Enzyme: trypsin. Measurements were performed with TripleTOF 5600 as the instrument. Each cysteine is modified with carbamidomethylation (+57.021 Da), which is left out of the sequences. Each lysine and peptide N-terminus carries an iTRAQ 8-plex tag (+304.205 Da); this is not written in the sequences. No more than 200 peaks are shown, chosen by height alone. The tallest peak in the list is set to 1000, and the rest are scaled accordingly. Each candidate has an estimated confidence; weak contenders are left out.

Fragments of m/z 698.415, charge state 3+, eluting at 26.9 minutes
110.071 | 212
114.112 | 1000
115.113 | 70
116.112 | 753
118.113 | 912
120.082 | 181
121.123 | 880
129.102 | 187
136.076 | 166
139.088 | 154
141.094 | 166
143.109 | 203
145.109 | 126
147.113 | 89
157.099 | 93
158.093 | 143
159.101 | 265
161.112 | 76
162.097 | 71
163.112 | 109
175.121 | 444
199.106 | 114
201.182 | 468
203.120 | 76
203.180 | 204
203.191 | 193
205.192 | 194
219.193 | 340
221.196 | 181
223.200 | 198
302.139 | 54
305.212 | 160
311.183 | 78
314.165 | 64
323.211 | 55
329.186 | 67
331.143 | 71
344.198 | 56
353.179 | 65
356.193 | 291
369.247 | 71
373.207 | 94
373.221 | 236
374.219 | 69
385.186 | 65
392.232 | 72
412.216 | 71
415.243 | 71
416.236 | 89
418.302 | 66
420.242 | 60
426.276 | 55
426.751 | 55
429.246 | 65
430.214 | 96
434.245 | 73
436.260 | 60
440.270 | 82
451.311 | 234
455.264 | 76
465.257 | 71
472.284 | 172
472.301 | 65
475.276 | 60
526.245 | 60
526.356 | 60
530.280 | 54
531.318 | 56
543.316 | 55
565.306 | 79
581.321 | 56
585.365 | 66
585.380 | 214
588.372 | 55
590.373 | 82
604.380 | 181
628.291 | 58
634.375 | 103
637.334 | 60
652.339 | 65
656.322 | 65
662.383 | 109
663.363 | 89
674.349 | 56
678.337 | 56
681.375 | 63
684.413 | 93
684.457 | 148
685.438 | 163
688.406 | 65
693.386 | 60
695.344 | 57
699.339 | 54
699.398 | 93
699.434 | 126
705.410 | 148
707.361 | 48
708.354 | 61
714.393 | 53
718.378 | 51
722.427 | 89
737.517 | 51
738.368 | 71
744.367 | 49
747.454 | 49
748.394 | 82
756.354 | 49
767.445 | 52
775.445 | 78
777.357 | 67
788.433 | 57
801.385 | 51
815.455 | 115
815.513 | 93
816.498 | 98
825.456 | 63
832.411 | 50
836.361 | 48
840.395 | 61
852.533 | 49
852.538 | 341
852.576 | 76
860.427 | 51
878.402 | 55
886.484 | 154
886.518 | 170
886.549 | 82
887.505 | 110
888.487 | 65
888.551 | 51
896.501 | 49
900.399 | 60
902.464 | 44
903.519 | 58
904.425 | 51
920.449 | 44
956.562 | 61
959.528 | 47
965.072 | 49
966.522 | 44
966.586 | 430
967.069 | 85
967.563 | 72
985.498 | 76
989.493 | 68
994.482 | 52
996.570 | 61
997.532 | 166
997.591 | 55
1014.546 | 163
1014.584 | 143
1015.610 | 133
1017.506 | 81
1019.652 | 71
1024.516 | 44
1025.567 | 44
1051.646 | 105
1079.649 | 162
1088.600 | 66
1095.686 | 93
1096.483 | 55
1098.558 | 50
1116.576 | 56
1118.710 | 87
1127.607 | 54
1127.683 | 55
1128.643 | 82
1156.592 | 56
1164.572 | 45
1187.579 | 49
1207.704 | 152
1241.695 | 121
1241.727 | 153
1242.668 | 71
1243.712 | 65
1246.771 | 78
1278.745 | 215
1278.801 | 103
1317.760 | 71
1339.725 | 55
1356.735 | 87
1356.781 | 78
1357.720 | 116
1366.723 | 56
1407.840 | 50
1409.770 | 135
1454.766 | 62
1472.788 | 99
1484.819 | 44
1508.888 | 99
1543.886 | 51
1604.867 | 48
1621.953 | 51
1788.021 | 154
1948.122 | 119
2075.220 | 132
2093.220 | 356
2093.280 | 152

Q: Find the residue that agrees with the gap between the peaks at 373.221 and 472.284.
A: The residue mass of valine (V) is 99.068, which matches the gap of 99.063.

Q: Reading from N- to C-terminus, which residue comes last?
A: Arginine, R.

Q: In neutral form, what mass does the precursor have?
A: M = (m/z − 1.00728) × 3 = 2092.223 Da.

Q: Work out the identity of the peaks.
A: {"175.121": "y1", "373.221": "y3", "472.284": "y4", "585.380": "y5", "886.518": "y8", "1014.584": "y9", "1127.683": "y10", "1241.695": "y11", "1356.735": "y12", "737.517": "b1", "852.538": "b2", "966.586": "b3", "1079.649": "b4", "1207.704": "b5", "604.380": "b5^2+", "1278.745": "b6", "705.410": "b7^2+", "1508.888": "b8", "1621.953": "b9", "158.093": "y1-NH3", "356.193": "y3-NH3", "455.264": "y4-NH3", "996.570": "y9-H2O", "997.532": "y9-NH3", "1339.725": "y12-NH3", "475.276": "b3-NH3^2+", "331.143": "QAM internal", "430.214": "QAMV internal", "305.212": "whole tag", "114.112": "reporter", "115.113": "reporter", "116.112": "reporter", "118.113": "reporter", "121.123": "reporter"}

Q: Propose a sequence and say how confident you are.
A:
1. KDNIQAMVIVPTR (prob. 99%)

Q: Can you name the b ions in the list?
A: b1, b2, b3, b4, b5, b6, b7, b8 and b9.